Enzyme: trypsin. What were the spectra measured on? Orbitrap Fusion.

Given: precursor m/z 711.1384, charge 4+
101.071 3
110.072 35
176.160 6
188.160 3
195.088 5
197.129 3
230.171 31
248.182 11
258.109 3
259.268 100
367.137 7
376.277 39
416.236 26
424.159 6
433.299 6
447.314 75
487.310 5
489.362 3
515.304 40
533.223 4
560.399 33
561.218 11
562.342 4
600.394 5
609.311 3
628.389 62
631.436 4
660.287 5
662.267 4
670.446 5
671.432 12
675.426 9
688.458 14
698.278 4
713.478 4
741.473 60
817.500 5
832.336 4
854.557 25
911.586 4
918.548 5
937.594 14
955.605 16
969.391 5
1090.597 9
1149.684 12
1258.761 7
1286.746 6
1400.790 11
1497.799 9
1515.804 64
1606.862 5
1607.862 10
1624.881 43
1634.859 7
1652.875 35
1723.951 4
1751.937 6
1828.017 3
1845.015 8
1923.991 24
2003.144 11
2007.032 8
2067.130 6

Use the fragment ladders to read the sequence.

The precursor at m/z 711.1384, charge 4+, has a neutral mass of 2840.524 Da.

The y series goes from the C-terminus, and its starting value is water plus a proton (19.018):
y1 376.277: +357.259 = K(+229.16)
y2 447.314: +71.037 = A
y3 560.399: +113.085 = L/I
y4 688.458: +128.059 = Q
y5 817.500: +129.042 = E
y6 918.548: +101.048 = T
y8 1090.597: +172.049 = a gap (could be D + G, in either order)
Interval from the last y ion to the full peptide (MH+): 1750.93 = residues left unassigned

b series | from N-terminus | start H+ (1.007):
b(n) 416.236: +415.229 = a gap (could be W, or A + D, or E + G, after taking off the terminal +229.16, in either order)
b(n) 515.304: +99.068 = V
b(n) 628.389: +113.085 = L/I
b(n) 741.473: +113.084 = L/I
b(n) 854.557: +113.084 = L/I
b(n) 955.605: +101.048 = T
b(n) 1149.684: +194.079 = a gap (could be G + H, in either order)
b(n) 1286.746: +137.062 = H
b(n) 1400.790: +114.044 = N
b(n) 1515.804: +115.014 = D
b(n) 1652.875: +137.071 = H
b(n) 1751.937: +99.062 = V
b(n) 1923.991: +172.054 = a gap (could be D + G, in either order)

Reading, N- to C-terminus: (415.229 Da)VLLLT(194.079 Da)HNDHV(172.054 Da)TEQLAK(+229.16) (unresolved stretches are given as masses). L is written for L/I.

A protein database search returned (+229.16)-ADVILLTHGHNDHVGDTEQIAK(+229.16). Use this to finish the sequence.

(+229.16)-AD weighs 415.227, for the gap of 415.229.
HG weighs 194.080, for the gap of 194.079.
GD weighs 172.048, for the gap of 172.054.
Its calculated mass is 2840.519 Da, and the precursor gives 2840.524.

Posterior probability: 99%
Explained peaks: 447.314 (y2), 1515.804 (b12), 628.389 (b4), 741.473 (b5), 1624.881 (a13), 515.304 (b3), 376.277 (y1), 110.072 (immonium H), 1652.875 (b13), 560.399 (y3), 230.171 (intact tag), 416.236 (b2), 854.557 (b6), 1923.991 (b16), 955.605 (b7), 937.594 (b7-H2O), 688.458 (y4), 671.432 (y4-NH3), 1149.684 (b9), 1400.790 (b11), 1090.597 (y8), 1497.799 (b12-H2O), 2007.032 (b17-H2O), 367.137 (internal HND), 1634.859 (b13-H2O), 424.159 (internal GHND), 1751.937 (b14), 1286.746 (b10), 918.548 (y6), 195.088 (internal HG), 600.394 (a4), 670.446 (y4-H2O), 817.500 (y5), 487.310 (a3), 713.478 (a5), 1723.951 (a14), 101.071 (immonium Q), 258.109 (internal EQ)